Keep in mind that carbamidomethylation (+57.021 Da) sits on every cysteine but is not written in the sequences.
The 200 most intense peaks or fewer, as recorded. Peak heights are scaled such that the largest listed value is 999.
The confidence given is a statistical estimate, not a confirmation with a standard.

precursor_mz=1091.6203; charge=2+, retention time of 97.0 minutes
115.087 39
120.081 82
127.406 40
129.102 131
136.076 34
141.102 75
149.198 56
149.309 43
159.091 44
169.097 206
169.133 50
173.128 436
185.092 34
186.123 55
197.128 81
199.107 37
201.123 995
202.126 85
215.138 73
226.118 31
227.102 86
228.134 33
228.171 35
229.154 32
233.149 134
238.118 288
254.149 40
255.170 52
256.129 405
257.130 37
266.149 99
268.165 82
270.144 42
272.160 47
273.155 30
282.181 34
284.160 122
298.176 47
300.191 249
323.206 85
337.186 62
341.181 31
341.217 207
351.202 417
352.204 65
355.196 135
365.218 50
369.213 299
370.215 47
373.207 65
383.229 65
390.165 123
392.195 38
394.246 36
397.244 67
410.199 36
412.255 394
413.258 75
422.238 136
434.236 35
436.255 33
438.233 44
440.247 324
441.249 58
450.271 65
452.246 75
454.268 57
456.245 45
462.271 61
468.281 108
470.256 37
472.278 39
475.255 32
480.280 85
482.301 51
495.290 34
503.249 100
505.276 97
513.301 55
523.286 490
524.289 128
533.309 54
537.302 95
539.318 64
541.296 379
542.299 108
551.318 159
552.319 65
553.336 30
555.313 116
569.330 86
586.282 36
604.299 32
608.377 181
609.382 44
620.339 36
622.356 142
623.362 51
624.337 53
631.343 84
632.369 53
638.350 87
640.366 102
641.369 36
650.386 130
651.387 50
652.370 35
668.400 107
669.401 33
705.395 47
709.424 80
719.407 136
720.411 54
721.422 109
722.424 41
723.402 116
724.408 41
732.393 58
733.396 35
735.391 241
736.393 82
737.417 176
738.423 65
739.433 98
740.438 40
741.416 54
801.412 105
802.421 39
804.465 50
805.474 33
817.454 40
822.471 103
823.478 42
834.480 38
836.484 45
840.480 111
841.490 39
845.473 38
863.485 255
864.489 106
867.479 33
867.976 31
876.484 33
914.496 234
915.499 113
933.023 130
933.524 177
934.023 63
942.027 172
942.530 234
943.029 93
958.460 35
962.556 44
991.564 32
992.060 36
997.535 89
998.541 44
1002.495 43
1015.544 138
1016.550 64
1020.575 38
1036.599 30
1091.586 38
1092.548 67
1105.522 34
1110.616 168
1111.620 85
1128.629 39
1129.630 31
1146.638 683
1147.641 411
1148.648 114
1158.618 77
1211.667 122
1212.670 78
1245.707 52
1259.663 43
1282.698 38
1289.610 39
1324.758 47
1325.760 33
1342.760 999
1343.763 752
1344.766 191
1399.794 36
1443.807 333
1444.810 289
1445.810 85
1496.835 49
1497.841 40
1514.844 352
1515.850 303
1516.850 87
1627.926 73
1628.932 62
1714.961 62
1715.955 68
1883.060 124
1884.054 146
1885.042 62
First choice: TVVPASIATPVPSVKPEYLTL
Estimated confidence: 99%
Error: -1.7 ppm | Backbone bonds with an ion: 14 of 20 | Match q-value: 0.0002 | Protein match: Prostaglandin reductase 3 (PTGR3, Q8N4Q0) | Location: 133-153 | Measured neutral mass: 2181.226 Da
Peak assignments: 233.15 is y2, 735.39 is y6, 863.49 is y7, 962.56 is y8, 1146.64 is y10, 1245.71 is y11, 1342.76 is y12, 1443.81 is y13, 1514.84 is y14, 1627.93 is y15, 1714.96 is y16, 1883.06 is y18, 942.03 is y18²⁺, 991.56 is y19²⁺, 201.12 is b2, 300.19 is b3, 397.24 is b4, 468.28 is b5, 555.31 is b6, 668.40 is b7, 739.43 is b8, 840.48 is b9, 1036.60 is b11, 215.14 is y2-H2O, 845.47 is y7-H2O, 1128.63 is y10-H2O, 1324.76 is y12-H2O, 1496.84 is y14-H2O, 933.02 is y18-H2O²⁺, 933.52 is y18-NH3²⁺, 282.18 is b3-H2O, 450.27 is b5-H2O, 537.30 is b6-H2O, 650.39 is b7-H2O, 721.42 is b8-H2O, 822.47 is b9-H2O, 173.13 is a2, 141.10 is internal PA-CO, 169.10 is internal PA, 169.13 is internal VP-CO, 185.09 is internal PS, 197.13 is internal VP, 199.11 is internal TP, 227.10 is internal PE, 228.17 is internal VK, 238.12 is internal PAS-H2O, 254.15 is internal ASI-H2O, 256.13 is internal PAS, 266.15 is internal VPS-H2O, 268.17 is internal VPA, 270.14 is internal ATP, 272.16 is internal ASI, 284.16 is internal VPS, 298.18 is internal TPV, 337.19 is internal KPE-H2O, 355.20 is internal KPE, 369.21 is internal PASI, 373.21 is internal SIAT, 383.23 is internal IATP, 390.17 is internal PEY, 412.26 is internal PSVK, 440.25 is internal PASIA, 454.27 is internal VKPE, 480.28 is internal PVPSV, 503.25 is internal PEYL, 541.30 is internal PASIAT, 604.30 is internal PEYLT, 608.38 is internal PVPSVK, 638.35 is internal PSVKPE, 136.08 is Y immonium, 202.13 is b2+i, 257.13 is internal PAS+i, 370.22 is internal PASI+i, 413.26 is internal PSVK+i, 441.25 is internal PASIA+i, 542.30 is internal PASIAT+i, 609.38 is internal PVPSVK+i, 651.39 is b7-H2O+i, 669.40 is b7+i, 722.42 is b8-H2O+i, 736.39 is y6+i, 740.44 is b8+i, 823.48 is b9-H2O+i, 841.49 is b9+i, 864.49 is y7+i, 934.02 is y18-NH3²⁺+i, 942.53 is y18²⁺+i, 943.03 is y18²⁺+2i, 992.06 is y19²⁺+i, 1129.63 is y10-H2O+i, 1147.64 is y10+i, 1148.65 is y10+2i, 1325.76 is y12-H2O+i, 1343.76 is y12+i, 1344.77 is y12+2i, 1444.81 is y13+i, 1445.81 is y13+2i, 1497.84 is y14-H2O+i, 1515.85 is y14+i, 1516.85 is y14+2i, 1628.93 is y15+i, 1715.96 is y16+i, 1884.05 is y18+i, 1885.04 is y18+2i

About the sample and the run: The material is from Homo sapiens. The enzyme used for digestion was chymotrypsin. Acquisition: HCD on Q Exactive Plus.